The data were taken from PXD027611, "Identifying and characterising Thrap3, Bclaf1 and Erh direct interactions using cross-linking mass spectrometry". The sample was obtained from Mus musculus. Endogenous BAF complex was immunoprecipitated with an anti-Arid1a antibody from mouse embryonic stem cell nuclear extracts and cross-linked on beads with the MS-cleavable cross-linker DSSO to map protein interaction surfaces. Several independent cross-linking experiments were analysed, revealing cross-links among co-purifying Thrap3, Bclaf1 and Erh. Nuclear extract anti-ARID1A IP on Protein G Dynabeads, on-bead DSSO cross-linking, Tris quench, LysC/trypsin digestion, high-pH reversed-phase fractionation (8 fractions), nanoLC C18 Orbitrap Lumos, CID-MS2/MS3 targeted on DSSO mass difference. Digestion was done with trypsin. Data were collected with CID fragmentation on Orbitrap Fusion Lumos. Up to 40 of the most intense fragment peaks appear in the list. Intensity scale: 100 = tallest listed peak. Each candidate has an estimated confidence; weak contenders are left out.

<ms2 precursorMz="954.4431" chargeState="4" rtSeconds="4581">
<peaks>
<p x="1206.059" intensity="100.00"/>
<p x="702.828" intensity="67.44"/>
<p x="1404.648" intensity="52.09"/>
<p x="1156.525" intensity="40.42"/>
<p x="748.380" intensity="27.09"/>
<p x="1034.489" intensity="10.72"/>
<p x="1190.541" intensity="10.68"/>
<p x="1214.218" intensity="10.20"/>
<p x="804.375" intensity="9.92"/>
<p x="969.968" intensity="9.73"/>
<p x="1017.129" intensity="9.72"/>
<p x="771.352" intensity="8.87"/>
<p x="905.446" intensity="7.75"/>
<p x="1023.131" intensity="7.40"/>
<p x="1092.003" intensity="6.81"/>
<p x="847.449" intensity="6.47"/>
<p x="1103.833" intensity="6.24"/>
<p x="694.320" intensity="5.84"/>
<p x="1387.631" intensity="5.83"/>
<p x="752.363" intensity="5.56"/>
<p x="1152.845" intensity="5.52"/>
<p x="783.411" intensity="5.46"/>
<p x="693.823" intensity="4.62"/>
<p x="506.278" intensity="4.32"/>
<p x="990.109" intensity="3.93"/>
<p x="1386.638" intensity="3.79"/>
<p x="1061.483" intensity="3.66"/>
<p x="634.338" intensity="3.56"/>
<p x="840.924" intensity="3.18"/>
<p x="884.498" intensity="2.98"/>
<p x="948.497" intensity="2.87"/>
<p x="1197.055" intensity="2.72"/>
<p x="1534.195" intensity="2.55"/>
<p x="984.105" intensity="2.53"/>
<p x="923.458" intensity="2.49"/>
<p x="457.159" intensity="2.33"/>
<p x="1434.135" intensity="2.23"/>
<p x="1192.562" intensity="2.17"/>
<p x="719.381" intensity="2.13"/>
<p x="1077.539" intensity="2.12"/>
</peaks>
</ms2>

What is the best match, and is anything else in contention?
RAFLQAILEHEEQDEEEDEVPDDETVNQM(+15.99)IAR (0.99)

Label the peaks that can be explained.
457.159: PDDE internal
506.278: y4
634.338: y5
693.823: y12-H2O++
694.320: y12-NH3++
702.828: y12++
719.381: b12++
748.380: y6
752.363: y13++
771.352: b19+++
783.411: b13++
804.375: b20+++
840.924: b14++
847.449: y7
884.498: y8-CH4SO
905.446: b15++
948.497: y8
969.968: b16++
990.109: b25+++
1023.131: b26+++
1034.489: b17++
1077.539: y9
1092.003: b18++
1103.833: b28+++
1152.845: b29+++
1156.525: b19++
1190.541: b30+++
1192.562: y10
1197.055: b20-H2O++
1206.059: b20++
1214.218: b31+++
1386.638: y12-H2O
1387.631: y12-NH3
1404.648: y12
1434.135: b24++
1534.195: b26++